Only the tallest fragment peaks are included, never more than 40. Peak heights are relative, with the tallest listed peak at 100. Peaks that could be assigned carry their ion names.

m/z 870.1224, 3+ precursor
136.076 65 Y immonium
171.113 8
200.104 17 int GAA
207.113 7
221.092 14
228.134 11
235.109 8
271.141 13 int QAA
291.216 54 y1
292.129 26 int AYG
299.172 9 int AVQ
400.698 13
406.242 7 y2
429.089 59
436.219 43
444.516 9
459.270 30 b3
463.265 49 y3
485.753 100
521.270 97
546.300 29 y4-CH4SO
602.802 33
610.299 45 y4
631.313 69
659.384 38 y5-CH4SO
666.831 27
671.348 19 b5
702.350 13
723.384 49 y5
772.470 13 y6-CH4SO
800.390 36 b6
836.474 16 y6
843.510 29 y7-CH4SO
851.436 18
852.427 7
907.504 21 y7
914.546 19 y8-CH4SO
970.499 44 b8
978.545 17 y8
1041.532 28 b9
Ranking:
1. [+144.1021]-SINPDEAVAYGAAVQAAILM[+15.9949]GDK[+144.1021] (confidence 0.99)
Mods: an iTRAQ 4-plex tag on the N-terminus, oxidation on M20 and an iTRAQ 4-plex tag on K23; Molecular formula: C108[13C]6H186N28[15N]2O37S; Calculated monoisotopic mass: 2607.3458 Da; Matched intensity: 56%; Bonds covered: 13 of 22; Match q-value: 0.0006; Order not fixed by the main ion series: S1-N3, P4-D5, A7-V8, Y10-Q15

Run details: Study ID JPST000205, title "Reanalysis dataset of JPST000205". Species: Homo sapiens. Experimental condition: strain: HCT116; material: cells; health: colorectal cancer; itraq mix: metastatic clone (116, 117) vs non-metastatic parent clone (114, 115). Protease for the digest: trypsin. The instrument in this experiment was LTQ Orbitrap Velos.